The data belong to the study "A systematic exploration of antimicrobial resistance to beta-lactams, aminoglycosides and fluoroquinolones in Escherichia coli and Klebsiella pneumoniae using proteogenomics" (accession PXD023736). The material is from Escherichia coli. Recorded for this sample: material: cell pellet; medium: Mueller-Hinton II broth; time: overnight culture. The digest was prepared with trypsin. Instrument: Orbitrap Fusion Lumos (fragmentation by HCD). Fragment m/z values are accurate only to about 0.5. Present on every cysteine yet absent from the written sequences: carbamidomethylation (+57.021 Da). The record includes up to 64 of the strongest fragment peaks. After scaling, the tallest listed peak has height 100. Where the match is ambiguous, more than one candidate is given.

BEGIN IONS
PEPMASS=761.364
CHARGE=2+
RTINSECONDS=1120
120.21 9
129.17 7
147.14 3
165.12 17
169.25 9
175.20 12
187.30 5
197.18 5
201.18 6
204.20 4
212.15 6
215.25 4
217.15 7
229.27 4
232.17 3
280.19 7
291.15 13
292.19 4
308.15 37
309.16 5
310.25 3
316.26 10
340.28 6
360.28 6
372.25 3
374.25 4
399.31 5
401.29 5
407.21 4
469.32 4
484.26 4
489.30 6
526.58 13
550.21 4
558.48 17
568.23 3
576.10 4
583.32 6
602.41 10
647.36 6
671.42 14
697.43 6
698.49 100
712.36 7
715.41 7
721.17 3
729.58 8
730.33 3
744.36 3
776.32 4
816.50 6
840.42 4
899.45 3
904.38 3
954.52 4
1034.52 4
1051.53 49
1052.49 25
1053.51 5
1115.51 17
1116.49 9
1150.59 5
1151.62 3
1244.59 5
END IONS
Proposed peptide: FCVPNKEVM(+15.99)PER (confident)
Mods: oxidation on M9 | Molecular formula: C65H104N18O20S2 | Intensity explained: 23% | Backbone bonds with an ion: 7 of 11 | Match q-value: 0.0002 | Protein: S-ribosylhomocysteine lyase (luxS, Q8X902) | Residues: 40-51 | Organism: Escherichia coli | Residues whose order the peaks leave open: F1-C2, P4-N5, V8-M9, P10-E11
Ion assignments: y1 at 175.20, a2 at 280.19, b2-17 at 291.15, b2 at 308.15, y3 at 401.29, b3 at 407.21, y9^2+ at 558.48, y5 at 647.36, y6 at 776.32, y7 at 904.38, y9 at 1115.51, y9 M+1 at 1116.49